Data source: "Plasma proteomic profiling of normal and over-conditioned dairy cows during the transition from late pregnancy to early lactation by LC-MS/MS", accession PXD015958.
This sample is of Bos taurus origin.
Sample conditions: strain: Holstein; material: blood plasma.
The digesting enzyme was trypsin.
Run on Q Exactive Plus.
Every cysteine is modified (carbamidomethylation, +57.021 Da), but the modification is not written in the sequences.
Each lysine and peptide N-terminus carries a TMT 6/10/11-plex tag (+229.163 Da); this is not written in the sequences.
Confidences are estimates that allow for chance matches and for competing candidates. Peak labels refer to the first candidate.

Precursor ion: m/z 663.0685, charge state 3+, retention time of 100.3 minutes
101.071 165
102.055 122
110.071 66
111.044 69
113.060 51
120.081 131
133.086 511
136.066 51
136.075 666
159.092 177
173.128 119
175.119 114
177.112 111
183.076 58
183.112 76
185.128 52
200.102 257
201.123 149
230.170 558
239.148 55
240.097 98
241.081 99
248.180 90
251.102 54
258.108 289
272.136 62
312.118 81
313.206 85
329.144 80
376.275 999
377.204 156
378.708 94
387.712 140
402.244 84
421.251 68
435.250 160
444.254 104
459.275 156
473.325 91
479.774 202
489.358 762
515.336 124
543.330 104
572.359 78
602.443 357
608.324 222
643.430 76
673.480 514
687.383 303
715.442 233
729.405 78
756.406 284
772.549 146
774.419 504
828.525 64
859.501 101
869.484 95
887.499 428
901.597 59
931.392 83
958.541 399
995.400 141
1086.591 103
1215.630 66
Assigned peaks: imm(Q) 101.071 | imm(E) 102.055 | int SL-CO 173.128 | int SL-H2O 183.112 | int LA 185.128 | int AQ 200.102 | int SL 201.123 | tag ion 230.170 | int QE-H2O 240.097 | int QE 258.108 | int AQE 329.144 | y1 376.275 | b2 459.275 | y2 489.358 | b3 572.359 | y3 602.443 | y4 673.480 | b4 687.383 | b5-H2O 756.406 | y5 772.549 | b5 774.419 | a6 859.501 | b6-H2O 869.484 | b6 887.499 | y6 901.597 | b7 958.541 | b8 1086.591 | b9 1215.630
Rank 1: TQLDSLAQEVALLK (99%)
Modifications: only the fixed ones | Intensity explained: 61% | Protein's organism: Bos taurus | Observed mass: 1986.184 Da | Residues whose order the peaks leave open: T1-Q2